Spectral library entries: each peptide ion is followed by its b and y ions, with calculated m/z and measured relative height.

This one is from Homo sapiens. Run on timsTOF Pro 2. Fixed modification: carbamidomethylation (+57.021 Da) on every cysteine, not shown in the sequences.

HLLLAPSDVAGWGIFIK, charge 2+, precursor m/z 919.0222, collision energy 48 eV
251.150=466 <b2>
364.234=454 <b3>
407.265=504 <y3>
477.318=679 <b4>
520.349=475 <y4>
548.355=999 <b5>
577.371=400 <y5>
763.450=296 <y6>
820.472=329 <y7>
847.467=183 <b8>
891.509=366 <y8>
946.536=254 <b9>
1017.573=366 <b10>
1074.594=316 <b11>
1289.689=387 <y12>
1360.726=75 <y13>
1473.810=341 <y14>
1586.894=504 <y15>

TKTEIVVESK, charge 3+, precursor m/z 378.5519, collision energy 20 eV
230.624=248 <b4²⁺>
231.632=254 <y4²⁺>
234.145=296 <y2>
363.187=157 <y3>
460.240=999 <b4>
462.256=143 <y4>
561.324=170 <y5>
573.324=191 <b5>
674.408=208 <y6>
771.461=49 <b7>

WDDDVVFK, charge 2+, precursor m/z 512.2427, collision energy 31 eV
294.181=651 <y2>
393.250=740 <y3>
492.318=977 <y4>
607.345=584 <y5>
722.372=696 <y6>
837.399=999 <y7>

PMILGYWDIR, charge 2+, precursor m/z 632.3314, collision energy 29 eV
229.101=238 <b2>
288.203=245 <y2>
342.185=380 <b3>
403.230=107 <y3>
455.269=202 <b4>
512.290=40 <b5>
589.309=161 <y4>
675.353=133 <b6>
752.373=193 <y5>
809.394=999 <y6>
861.433=40 <b7>
922.478=702 <y7>
976.460=185 <b8>
1035.562=599 <y8>
1089.544=35 <b9>
1166.603=76 <y9>

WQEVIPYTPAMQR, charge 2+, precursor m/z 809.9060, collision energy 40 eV
315.145=361 <b2>
444.188=469 <b3>
505.255=271 <y4>
543.256=999 <b4>
602.308=73 <y5>
656.340=305 <b5>
703.356=322 <y6>
963.472=480 <y8>
1076.556=254 <y9>

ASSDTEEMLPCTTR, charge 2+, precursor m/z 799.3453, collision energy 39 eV
634.298=999 <y5>
720.268=733 <b7>
747.382=616 <y6>
851.309=733 <b8>
878.422=816 <y7>
964.393=591 <b9>
1007.465=491 <y8>
1136.507=458 <y9>
1352.582=833 <y11>

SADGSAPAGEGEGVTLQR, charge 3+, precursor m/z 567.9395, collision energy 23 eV
274.103=650 <b3>
489.194=295 <b6>
517.309=672 <y4>
607.312=131 <y12²⁺>
642.831=49 <y13²⁺>
673.399=999 <y6>
714.305=464 <b9>
802.442=300 <y7>
843.348=388 <b10>
859.463=770 <y8>
1029.412=677 <b12>
1045.527=644 <y10>
1286.550=568 <b15>

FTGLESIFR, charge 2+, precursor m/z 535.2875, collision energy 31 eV
435.271=398 <y3>
522.303=535 <y4>
651.346=791 <y5>
764.430=195 <y6>
821.452=999 <y7>
922.499=256 <y8>

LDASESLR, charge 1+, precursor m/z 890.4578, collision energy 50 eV
288.203=546 <y2>
300.155=345 <b3>
375.235=484 <y3>
662.347=999 <y6>
716.346=551 <b7>

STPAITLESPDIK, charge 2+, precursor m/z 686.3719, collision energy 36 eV
260.197=451 <y2>
286.140=352 <b3>
357.177=338 <b4>
470.261=235 <b5>
472.277=380 <y4>
559.309=590 <y5>
571.309=309 <b6>
684.393=690 <b7>
688.351=448 <y6>
801.435=715 <y7>
813.435=213 <b8>
902.483=999 <y8>
1015.567=82 <y9>
1086.604=260 <y10>
1183.657=313 <y11>

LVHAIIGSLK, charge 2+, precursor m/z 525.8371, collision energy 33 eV
260.197=532 <y2>
350.219=642 <b3>
404.250=608 <y4>
421.256=999 <b4>
517.334=824 <y5>
534.340=333 <b5>
630.419=491 <y6>
647.424=427 <b6>
701.456=497 <y7>
704.445=321 <b7>
791.477=415 <b8>
838.515=286 <y8>

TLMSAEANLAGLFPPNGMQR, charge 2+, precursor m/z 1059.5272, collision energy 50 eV
633.291=66 <b6>
799.388=397 <y7>
931.455=485 <b9>
946.456=529 <y8>
1002.492=448 <b10>
1059.514=999 <b11>
1059.540=654 <y9>
1116.562=485 <y10>

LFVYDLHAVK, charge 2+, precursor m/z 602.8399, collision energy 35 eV
317.218=897 <y3>
360.228=404 <b3>
454.277=479 <y4>
567.361=979 <y5>
638.318=500 <b5>
682.388=493 <y6>
845.452=999 <y7>
944.520=835 <y8>
959.499=493 <b8>
1091.588=301 <y9>